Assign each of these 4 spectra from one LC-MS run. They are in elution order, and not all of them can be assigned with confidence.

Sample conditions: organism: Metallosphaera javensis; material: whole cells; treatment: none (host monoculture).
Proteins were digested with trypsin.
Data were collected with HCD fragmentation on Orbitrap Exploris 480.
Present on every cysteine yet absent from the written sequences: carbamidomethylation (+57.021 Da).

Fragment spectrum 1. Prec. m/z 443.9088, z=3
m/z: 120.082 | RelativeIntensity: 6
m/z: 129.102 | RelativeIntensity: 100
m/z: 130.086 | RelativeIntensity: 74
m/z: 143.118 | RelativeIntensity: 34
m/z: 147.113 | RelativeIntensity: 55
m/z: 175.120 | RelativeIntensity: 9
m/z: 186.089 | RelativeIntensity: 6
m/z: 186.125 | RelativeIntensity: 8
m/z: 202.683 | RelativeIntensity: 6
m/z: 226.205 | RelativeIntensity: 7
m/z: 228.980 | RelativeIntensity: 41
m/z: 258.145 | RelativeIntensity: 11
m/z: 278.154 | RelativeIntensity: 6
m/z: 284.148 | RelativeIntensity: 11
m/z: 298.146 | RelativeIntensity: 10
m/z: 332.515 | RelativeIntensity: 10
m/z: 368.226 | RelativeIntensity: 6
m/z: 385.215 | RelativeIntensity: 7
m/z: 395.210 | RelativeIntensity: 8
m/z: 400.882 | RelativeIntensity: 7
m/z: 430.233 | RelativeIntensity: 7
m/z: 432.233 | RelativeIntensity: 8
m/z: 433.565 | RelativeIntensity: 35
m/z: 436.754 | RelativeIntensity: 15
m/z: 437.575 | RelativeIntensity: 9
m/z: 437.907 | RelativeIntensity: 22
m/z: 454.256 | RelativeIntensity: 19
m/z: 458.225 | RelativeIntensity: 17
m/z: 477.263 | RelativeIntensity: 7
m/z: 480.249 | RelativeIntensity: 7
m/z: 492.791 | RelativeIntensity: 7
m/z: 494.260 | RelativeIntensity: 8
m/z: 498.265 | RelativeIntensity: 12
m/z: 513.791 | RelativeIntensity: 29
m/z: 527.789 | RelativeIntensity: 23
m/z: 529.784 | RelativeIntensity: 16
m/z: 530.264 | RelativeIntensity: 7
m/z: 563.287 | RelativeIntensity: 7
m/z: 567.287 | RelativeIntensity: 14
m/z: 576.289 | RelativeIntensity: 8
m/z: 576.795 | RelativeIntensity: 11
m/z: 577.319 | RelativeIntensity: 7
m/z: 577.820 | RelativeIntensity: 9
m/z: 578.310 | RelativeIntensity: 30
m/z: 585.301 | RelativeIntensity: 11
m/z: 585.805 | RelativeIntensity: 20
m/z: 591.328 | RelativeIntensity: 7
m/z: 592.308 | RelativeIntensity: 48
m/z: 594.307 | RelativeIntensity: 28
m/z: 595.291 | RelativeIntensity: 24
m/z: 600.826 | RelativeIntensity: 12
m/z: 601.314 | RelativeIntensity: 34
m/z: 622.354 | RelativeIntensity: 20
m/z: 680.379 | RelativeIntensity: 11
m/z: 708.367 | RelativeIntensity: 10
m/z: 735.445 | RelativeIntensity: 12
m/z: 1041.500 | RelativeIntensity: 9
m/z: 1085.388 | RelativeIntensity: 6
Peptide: KEAEHIK[+14.0157]GFEK (85%)
Modified residues: methylation on K7 | Calculated mass: 1328.7089 Da
Annotation: 129.10 -> y1-H2O; 130.09 -> y1-NH3; 147.11 -> y1; 592.31 -> b10++; 601.31 -> y10++; 595.29 -> b5; 527.79 -> b9++; 437.91 -> prec-H2O+++; 622.35 -> y5; 454.26 -> b8++; 458.23 -> b4; 436.75 -> y7++; 567.29 -> a5; 735.45 -> y6; 680.38 -> a6; 258.15 -> b2; 298.15 -> b5++; 708.37 -> b6; 430.23 -> a4; 480.25 -> y4; 368.23 -> y6++; 120.08 -> Imm-F

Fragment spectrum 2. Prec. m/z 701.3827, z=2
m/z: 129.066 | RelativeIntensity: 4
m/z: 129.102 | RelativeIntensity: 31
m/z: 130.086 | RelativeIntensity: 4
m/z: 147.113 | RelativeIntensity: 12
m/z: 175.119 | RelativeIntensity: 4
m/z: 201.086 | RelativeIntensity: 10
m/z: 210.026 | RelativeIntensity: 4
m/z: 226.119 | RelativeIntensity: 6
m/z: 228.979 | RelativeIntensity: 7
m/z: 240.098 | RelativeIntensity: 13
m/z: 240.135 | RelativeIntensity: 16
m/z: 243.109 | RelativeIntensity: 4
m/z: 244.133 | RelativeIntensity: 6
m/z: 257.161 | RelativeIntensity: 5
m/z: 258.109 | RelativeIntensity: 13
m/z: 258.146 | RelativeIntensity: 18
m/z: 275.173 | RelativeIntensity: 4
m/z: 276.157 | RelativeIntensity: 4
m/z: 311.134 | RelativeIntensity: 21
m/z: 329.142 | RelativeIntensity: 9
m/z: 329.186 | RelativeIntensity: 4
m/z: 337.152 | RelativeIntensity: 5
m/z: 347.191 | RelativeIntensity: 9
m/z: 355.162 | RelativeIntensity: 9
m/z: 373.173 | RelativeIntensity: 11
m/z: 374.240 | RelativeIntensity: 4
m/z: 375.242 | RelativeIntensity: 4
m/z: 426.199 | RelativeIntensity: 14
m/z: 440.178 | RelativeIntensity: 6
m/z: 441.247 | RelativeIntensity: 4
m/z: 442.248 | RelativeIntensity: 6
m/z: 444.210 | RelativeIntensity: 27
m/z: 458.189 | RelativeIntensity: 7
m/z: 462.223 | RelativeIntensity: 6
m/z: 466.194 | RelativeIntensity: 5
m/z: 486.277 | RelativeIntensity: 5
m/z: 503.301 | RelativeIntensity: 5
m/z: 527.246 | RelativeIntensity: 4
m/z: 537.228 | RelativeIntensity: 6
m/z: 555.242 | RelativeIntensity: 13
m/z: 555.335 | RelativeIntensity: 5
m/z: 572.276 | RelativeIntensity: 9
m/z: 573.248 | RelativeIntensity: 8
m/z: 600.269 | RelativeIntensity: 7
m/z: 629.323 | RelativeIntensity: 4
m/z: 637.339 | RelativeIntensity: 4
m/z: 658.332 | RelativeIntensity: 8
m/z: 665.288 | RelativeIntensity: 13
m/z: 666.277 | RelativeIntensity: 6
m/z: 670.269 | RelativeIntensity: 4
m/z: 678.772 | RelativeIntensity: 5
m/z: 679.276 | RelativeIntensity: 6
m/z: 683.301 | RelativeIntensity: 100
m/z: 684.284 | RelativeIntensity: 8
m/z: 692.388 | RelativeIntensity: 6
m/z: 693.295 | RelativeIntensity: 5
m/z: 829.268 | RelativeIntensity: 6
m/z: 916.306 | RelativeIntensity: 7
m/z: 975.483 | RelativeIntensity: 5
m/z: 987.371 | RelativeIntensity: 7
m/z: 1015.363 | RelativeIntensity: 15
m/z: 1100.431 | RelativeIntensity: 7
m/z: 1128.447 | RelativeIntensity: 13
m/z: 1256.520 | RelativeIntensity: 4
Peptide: KVLEQAEK[+14.0157]DAEK (20%) or KVLE[+14.0157]QAEKDAEK (10%) or KVLEQAE[+14.0157]KDAEK (5%)
Annotation, taking the likeliest candidate: 129.10 -> y1-H2O; 444.21 -> y4-H2O; 258.15 -> y2-H2O; 147.11 -> y1; 347.19 -> y3; 692.39 -> prec-H2O++; 462.22 -> y4; 130.09 -> y1-NH3; 637.34 -> y11++; 276.16 -> y2; 329.19 -> y3-H2O

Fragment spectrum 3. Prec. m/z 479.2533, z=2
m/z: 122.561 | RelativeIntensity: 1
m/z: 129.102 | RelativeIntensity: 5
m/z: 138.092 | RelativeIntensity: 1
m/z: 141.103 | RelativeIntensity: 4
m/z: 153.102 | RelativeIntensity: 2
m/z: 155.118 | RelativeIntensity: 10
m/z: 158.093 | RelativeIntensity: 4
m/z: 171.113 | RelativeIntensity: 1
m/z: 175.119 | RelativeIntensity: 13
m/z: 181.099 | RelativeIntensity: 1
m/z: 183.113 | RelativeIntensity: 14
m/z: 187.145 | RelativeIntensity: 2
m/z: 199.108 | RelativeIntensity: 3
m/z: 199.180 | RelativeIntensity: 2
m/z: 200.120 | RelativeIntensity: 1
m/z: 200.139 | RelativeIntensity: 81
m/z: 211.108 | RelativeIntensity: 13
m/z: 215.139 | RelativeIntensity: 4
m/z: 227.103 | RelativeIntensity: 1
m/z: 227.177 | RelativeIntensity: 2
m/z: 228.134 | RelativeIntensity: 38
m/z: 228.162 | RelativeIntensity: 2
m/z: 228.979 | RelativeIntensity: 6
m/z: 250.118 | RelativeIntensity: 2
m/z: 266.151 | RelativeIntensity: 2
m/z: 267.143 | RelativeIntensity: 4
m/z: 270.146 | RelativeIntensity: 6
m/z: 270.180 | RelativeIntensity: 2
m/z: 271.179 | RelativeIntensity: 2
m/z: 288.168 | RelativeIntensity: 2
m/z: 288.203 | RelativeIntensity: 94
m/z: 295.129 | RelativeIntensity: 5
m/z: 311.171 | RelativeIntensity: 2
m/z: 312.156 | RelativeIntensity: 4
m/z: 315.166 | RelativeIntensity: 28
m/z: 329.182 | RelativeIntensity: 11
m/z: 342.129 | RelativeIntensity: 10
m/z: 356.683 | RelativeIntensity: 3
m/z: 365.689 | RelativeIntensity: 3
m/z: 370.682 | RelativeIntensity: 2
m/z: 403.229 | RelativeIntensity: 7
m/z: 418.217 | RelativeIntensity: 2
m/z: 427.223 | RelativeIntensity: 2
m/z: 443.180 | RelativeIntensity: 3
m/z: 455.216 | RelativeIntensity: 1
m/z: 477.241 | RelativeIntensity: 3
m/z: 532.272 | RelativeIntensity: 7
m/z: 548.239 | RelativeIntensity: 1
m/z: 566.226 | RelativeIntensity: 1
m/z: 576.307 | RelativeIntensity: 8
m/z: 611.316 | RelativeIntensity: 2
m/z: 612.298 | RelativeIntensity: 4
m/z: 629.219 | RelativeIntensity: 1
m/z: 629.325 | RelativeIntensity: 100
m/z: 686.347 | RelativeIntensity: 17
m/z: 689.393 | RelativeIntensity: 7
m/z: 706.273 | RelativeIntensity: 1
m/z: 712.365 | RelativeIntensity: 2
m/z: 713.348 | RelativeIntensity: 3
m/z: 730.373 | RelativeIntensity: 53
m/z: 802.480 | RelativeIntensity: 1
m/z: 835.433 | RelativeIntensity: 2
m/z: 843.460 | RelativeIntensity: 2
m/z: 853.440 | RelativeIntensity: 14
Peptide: no peptide assigned

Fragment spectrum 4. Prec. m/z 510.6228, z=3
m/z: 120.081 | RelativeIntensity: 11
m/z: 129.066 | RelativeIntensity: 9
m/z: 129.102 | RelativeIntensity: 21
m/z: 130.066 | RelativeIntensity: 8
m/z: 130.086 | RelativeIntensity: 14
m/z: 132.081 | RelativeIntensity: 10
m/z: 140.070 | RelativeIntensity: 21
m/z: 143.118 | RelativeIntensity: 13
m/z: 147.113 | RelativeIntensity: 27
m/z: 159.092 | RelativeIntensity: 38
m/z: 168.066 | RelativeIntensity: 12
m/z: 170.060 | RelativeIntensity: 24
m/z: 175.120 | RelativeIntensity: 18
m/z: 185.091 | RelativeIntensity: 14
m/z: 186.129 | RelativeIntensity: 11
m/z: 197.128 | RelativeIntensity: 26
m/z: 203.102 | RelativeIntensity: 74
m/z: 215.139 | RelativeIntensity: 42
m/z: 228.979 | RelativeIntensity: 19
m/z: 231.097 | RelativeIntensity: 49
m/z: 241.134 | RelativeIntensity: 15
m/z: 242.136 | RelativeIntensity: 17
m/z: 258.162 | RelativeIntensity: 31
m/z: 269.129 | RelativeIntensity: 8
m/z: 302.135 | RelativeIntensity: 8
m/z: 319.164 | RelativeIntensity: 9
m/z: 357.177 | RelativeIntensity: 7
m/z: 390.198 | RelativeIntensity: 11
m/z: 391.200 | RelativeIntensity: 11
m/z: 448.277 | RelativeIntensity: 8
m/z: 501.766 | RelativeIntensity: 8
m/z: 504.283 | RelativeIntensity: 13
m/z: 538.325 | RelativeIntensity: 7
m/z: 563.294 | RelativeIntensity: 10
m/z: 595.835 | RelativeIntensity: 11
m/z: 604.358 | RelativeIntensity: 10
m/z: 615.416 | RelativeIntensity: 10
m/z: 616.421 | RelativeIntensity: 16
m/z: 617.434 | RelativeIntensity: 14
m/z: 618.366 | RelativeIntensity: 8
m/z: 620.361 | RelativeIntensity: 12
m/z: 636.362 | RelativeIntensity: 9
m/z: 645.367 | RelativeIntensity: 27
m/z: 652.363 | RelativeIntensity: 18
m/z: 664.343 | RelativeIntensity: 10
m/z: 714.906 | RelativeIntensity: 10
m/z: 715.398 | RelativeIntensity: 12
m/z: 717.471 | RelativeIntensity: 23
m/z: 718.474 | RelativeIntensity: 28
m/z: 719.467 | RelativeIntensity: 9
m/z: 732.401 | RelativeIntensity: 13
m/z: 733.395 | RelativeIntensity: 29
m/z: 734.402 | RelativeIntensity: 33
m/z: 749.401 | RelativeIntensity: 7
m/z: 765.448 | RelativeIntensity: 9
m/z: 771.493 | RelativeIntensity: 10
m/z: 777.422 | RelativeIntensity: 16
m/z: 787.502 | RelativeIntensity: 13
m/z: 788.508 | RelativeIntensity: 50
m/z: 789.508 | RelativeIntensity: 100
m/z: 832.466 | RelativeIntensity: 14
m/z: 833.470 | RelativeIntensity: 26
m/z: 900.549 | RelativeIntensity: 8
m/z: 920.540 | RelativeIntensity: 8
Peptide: unassigned